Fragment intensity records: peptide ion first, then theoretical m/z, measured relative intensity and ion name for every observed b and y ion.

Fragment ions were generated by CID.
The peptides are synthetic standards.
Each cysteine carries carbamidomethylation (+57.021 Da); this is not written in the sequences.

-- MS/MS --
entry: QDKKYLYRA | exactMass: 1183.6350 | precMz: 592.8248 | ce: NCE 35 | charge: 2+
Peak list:
244.093 : 2 [b2]; 246.156 : 2 [y2]; 372.188 : 3 [b3]; 407.235 : 6 [y6(2+)]
409.219 : 8 [y3]; 470.250 : 2 [b7(2+)]; 471.282 : 54 [y7(2+)]; 500.283 : 7 [b4]
522.303 : 22 [y4]; 528.795 : 17 [y8(2+)]; 548.301 : 100 [b8(2+)]; 685.367 : 36 [y5]
776.430 : 2 [b6]; 813.462 : 26 [y6]; 941.557 : 14 [y7]

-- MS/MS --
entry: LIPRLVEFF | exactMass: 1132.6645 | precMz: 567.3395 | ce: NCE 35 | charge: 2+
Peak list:
166.086 : 16 [y1]; 227.175 : 21 [b2]; 297.210 : 3 [b5(2+)]; 313.155 : 29 [y2]
346.745 : 10 [b6(2+)]; 411.266 : 2 [b7(2+)]; 442.197 : 5 [y3]; 454.255 : 83 [y7(2+)]
480.329 : 5 [b4]; 484.800 : 100 [b8(2+)]; 510.797 : 20 [y8(2+)]; 541.266 : 8 [y4]
593.413 : 3 [b5]; 692.482 : 21 [b6]; 810.451 : 4 [y6]; 821.524 : 27 [b7]
907.504 : 89 [y7]; 968.593 : 39 [b8]; 1020.588 : 2 [y8]

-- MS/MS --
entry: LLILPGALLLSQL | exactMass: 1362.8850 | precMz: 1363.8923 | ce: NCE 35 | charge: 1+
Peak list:
453.344 : 1 [b4]; 678.455 : 20 [b7]; 686.445 : 2 [y6]; 791.539 : 39 [b8]
904.623 : 59 [b9]; 911.556 : 53 [y9]; 1017.707 : 41 [b10]; 1024.640 : 36 [y10]
1104.739 : 19 [b11]; 1137.724 : 10 [y11]; 1232.798 : 100 [b12]; 1250.808 : 6 [y12]